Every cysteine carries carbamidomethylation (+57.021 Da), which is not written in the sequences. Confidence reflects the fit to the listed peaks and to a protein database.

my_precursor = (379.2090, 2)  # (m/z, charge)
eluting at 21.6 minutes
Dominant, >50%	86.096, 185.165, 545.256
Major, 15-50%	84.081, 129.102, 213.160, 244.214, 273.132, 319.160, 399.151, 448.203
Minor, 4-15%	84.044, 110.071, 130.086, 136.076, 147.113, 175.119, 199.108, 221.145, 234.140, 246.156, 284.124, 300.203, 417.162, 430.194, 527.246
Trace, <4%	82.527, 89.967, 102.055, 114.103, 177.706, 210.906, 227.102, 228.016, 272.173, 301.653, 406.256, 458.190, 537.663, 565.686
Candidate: LVPEGDK (0.98)
Monoisotopic mass: 756.4018 Da | Matched intensity: 79% | Bonds covered: 4 of 6 | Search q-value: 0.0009
Peak labels: 86.096 is Imm-L/I; 185.165 is a2; 545.256 is y5; 273.132 is y5^2; 84.081 is Imm-K-NH3; 129.102 is y1-H2O; 213.160 is b2; 319.160 is y3; 399.151 is int(PEGD); 448.203 is y4; 147.113 is y1; 130.086 is y1-NH3; 199.108 is int(PE-CO); 84.044 is Imm-E-H2O; 430.194 is y4-H2O; 527.246 is y5-H2O; 284.124 is int(PEG); 227.102 is int(PE); 102.055 is Imm-E

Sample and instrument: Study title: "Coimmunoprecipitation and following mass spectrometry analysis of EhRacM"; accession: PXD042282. The origin of the sample is Entamoeba histolytica HM-1:IMSS. Sample conditions: strain: HM-1:IMSS; material: trophozoites; genotype: empty vector (pEhEx-HA mock); treatment: DSP crosslinking; medium: BIS medium; extract: anti-HA co-immunoprecipitation eluate. Cleavage enzyme: trypsin. Measured on Orbitrap Fusion Lumos.